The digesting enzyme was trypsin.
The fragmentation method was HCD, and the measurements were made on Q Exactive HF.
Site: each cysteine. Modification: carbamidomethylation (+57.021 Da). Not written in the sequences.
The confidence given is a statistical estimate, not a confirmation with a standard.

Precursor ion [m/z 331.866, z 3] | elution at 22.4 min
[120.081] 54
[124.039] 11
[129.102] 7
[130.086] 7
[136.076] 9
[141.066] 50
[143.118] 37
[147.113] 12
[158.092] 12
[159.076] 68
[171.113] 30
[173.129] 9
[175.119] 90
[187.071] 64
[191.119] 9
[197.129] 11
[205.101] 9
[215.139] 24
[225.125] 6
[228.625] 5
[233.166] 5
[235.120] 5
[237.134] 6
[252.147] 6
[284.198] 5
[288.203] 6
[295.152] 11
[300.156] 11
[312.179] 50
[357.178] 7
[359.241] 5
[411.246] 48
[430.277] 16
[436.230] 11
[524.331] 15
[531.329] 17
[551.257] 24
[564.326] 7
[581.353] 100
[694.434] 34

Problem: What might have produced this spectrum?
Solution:
#1 LGELGLVHR (99%)

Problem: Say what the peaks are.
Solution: 143.118: a2, 158.092: y1-17, 159.076: int. GE-28, 171.113: b2, 175.119: y1, 187.071: int. GE, 237.134: int. VH, 284.198: int. LGL, 295.152: y2-17, 300.156: b3, 312.179: y2, 357.178: int. GELG, 411.246: y3, 524.331: y4, 564.326: y5-17, 581.353: y5, 694.434: y6

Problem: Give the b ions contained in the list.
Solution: b2 and b3.

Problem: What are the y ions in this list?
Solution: y1, y2, y3, y4, y5 and y6.